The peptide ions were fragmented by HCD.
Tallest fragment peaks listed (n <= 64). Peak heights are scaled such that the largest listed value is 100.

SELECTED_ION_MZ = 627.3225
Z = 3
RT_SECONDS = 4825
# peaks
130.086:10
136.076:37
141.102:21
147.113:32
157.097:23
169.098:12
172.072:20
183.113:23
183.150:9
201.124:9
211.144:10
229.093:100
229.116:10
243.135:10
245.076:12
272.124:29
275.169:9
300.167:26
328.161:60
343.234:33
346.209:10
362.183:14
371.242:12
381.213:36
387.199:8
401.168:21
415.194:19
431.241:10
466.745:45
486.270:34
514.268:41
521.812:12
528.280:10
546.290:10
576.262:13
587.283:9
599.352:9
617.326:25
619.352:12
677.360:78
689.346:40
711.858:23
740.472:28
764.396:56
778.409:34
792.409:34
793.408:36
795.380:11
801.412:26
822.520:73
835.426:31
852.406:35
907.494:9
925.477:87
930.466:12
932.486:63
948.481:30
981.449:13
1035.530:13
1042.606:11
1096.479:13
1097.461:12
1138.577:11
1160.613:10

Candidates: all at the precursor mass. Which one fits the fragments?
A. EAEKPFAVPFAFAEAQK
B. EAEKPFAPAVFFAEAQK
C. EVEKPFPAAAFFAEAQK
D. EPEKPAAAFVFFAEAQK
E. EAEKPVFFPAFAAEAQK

Choice E, EAEKPVFFPAFAAEAQK. Compare the matched b and y ions: 6 for A, 5 for B, 5 for C, 5 for D and 11 for E.

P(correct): 99%
Identified fragments: 130.086 is y1-NH3; 147.113 is y1; 272.124 is AAE internal; 275.169 is y2; 346.209 is y3; 387.199 is PAFA internal; 466.745 is y9++; 514.268 is b9-H2O++; 528.280 is y5-H2O; 546.290 is y5; 587.283 is PAFAAE internal; 617.326 is y6; 764.396 is y7; 801.412 is b7; 835.426 is y8; 930.466 is b8-H2O; 932.486 is y9; 948.481 is b8